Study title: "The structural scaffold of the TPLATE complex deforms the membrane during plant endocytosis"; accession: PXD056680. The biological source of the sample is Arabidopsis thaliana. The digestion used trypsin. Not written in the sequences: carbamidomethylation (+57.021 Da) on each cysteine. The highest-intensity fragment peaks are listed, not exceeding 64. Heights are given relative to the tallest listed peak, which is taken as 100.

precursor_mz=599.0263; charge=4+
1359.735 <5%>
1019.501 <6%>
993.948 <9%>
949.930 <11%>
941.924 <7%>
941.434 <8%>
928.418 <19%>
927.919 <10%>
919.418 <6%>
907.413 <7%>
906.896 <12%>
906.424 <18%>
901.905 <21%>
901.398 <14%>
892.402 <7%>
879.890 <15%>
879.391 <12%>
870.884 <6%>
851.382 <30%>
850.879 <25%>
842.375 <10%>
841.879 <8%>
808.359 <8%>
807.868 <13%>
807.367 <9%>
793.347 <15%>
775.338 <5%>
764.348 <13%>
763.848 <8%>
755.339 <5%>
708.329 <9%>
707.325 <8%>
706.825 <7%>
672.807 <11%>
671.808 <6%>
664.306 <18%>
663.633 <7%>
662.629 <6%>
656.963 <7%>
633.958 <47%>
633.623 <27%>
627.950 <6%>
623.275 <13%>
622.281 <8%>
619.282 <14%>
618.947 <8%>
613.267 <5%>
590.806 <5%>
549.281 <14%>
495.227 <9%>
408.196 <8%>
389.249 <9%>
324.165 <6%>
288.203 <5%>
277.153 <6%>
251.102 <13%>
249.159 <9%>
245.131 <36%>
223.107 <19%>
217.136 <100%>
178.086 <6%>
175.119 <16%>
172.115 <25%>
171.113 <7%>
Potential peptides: unknown
Observed mass: 2392.076 Da